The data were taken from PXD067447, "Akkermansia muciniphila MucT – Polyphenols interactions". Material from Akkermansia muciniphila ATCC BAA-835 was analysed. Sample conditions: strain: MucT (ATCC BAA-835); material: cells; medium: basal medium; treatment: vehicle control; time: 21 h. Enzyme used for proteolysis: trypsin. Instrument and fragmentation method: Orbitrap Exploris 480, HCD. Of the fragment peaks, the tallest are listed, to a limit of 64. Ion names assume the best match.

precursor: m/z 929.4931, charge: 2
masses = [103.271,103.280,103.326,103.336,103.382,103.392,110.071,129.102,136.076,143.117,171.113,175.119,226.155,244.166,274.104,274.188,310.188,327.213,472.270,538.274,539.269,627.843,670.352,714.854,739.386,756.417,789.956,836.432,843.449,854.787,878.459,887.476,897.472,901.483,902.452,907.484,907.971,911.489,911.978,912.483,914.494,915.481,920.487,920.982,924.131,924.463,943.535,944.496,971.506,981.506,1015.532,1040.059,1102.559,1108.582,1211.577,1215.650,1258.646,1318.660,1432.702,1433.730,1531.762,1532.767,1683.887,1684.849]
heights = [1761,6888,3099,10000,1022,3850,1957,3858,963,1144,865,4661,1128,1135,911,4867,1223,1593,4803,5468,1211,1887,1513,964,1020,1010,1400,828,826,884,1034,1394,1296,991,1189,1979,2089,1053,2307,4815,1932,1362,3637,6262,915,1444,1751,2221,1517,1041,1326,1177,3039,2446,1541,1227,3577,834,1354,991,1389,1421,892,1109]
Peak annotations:
y1 +R	175.119
y8	887.476
y9 +G	944.496
y10 +A	1015.532
y11 +S	1102.559
y12 +I	1215.650
y13 +C	1318.660
y14 +N	1432.702
y15 +V	1531.762
b2 +GI	171.113
b3 +R	327.213
b7	756.417
b8 +S	843.449
b9 +A	914.494
b10 +G	971.506
b14^2	714.854
b3-NH3	310.188
b7-NH3	739.386
a2	143.117
prec-H2O^2	920.487
prec-NH3^2	920.982
y15 iso1	1532.767
Call: GIRVNCISAGPMQTLAAR 99%
Modified residues: none; Formula: C77H136N26O23S2; Explained intensity: 30%; Bond coverage: 11 of 17; Protein match: Enoyl-[acyl-carrier-protein] reductase [NADH] (Amuc_1642, B2UM18); Protein positions: 185-202; Measured neutral mass: 1856.972 Da; Order taken from the database: G1-I2, P11-T14, L15-A17